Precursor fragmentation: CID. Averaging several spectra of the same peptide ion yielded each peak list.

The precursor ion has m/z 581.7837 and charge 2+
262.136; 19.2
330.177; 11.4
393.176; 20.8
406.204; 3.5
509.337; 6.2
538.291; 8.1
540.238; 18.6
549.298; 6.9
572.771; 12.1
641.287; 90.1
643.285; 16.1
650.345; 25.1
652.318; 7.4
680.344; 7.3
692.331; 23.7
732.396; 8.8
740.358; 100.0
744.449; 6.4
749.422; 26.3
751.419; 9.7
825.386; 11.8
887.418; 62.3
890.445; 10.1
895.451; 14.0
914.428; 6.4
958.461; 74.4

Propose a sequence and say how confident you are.
GFAFVTFMDK (confidence 99%)

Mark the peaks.
262.136 = y_2 | 393.176 = y_3 | 540.238 = y_4 | 572.771 = prec-H2O 2+ | 641.287 = y_5 | 740.358 = y_6 | 887.418 = y_7 | 958.461 = y_8

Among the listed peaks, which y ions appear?
y2, y3, y4, y5, y6, y7 and y8.

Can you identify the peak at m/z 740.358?
That peak, m/z 740.358, is y_6: the last 6 residues (VTFMDK), charge 1+.